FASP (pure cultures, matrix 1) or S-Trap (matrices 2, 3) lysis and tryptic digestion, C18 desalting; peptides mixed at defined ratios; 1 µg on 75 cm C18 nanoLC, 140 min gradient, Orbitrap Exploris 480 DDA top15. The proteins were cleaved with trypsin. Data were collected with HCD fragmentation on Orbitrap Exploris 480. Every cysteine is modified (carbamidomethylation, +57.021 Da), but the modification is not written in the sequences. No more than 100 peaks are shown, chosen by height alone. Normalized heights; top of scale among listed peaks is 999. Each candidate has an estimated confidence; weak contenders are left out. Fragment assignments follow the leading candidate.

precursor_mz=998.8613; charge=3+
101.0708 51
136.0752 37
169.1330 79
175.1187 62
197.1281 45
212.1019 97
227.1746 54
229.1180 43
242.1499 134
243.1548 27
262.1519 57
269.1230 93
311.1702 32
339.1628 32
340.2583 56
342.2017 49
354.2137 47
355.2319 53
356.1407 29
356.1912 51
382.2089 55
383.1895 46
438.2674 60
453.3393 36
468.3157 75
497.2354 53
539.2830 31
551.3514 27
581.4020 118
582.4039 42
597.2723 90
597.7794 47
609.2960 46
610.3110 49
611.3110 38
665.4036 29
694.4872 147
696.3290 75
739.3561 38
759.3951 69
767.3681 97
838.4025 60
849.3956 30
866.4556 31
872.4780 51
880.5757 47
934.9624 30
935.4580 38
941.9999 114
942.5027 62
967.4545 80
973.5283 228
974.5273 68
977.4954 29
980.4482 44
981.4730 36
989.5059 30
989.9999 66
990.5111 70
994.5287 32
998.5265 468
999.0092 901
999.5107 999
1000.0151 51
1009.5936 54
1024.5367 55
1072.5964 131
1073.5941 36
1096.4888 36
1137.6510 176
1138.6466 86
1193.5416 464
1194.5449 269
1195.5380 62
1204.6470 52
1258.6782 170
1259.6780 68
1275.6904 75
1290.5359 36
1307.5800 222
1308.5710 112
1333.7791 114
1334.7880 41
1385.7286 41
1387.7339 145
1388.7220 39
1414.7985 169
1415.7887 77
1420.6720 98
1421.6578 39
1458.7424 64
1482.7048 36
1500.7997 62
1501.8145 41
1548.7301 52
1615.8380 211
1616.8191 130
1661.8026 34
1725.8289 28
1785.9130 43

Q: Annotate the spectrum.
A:
101.0708 imm. Q
175.1187 y1
227.1746 b2
262.1519 y2
340.2583 b3
355.2319 LLQ internal
356.1912 QLN internal
438.2674 QPVI internal
468.3157 b4
551.3514 PVIQL internal
581.4020 b5
582.4039 b5 M+1
597.2723 y11 2+
597.7794 y11 2+ M+1
609.2960 y5
694.4872 b6
696.3290 y6
767.3681 y7
838.4025 y8
967.4545 y9
1009.5936 b9
1096.4888 y10
1137.6510 b10
1138.6466 b10 M+1
1193.5416 y11
1194.5449 y11 M+1
1195.5380 y11 M+2
1307.5800 y12
1333.7791 b12
1334.7880 b12 M+1
1420.6720 y13
1548.7301 y14
1661.8026 y15

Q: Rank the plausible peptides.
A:
1. LLLQLIGEEQPVIQLNPEEAASFAESR (very high)